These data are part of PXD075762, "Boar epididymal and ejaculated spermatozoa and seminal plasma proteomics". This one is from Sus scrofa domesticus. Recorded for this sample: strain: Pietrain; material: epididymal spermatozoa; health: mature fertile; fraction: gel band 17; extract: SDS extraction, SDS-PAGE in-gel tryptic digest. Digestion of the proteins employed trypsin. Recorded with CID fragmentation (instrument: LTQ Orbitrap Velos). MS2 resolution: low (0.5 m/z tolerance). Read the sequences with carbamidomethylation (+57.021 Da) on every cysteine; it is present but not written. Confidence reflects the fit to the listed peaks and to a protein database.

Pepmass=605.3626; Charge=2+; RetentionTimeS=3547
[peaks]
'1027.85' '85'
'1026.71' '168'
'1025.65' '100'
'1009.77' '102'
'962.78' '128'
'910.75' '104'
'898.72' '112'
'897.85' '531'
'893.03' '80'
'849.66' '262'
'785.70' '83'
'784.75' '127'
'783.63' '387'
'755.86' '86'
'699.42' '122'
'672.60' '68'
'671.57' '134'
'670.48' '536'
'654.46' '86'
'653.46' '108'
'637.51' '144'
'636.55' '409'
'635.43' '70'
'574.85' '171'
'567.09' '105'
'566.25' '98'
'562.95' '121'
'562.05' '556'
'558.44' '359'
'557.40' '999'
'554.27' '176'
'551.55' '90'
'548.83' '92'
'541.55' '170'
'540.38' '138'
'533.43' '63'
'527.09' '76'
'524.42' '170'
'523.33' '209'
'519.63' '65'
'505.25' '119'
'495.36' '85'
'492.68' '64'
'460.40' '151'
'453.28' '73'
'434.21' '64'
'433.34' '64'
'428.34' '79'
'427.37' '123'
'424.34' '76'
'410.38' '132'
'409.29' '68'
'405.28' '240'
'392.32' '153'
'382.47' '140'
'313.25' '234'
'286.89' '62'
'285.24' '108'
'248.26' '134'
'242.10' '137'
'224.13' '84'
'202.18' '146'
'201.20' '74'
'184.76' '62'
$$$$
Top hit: SPGANLLPVLTK
ID confidence: 0.99
Modified residues: none
Monoisotopic mass: 1208.7129 Da
Mass error: -1.8 ppm
Intensity explained: 57%
Bonds covered: 10 of 11
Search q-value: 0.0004
Measured neutral mass: 1208.711 Da
Order not fixed by the main ion series: T11-K12
Assigned peaks:
| m/z | ion |
|---|---|
| 557.40 | y5 |
| 562.05 | y11++ |
| 670.48 | y6 |
| 897.85 | y8 |
| 783.63 | y7 |
| 558.44 | y5 iso1 |
| 849.66 | b9 |
| 313.25 | b4 |
| 523.33 | b6-NH3 |
| 392.32 | y7++ |
| 460.40 | y4 |
| 540.38 | b6 |
| 242.10 | b3 |
| 248.26 | y2 |
| 671.57 | y6 iso1 |
| 962.78 | b10 |
| 784.75 | y7 iso1 |
| 427.37 | b5 |
| 898.72 | y8 iso1 |
| 285.24 | a4 |
| 653.46 | b7 |
| 1025.65 | y10 |
| 224.13 | b3-H2O |
| 635.43 | b7-H2O |
| 409.29 | b5-H2O |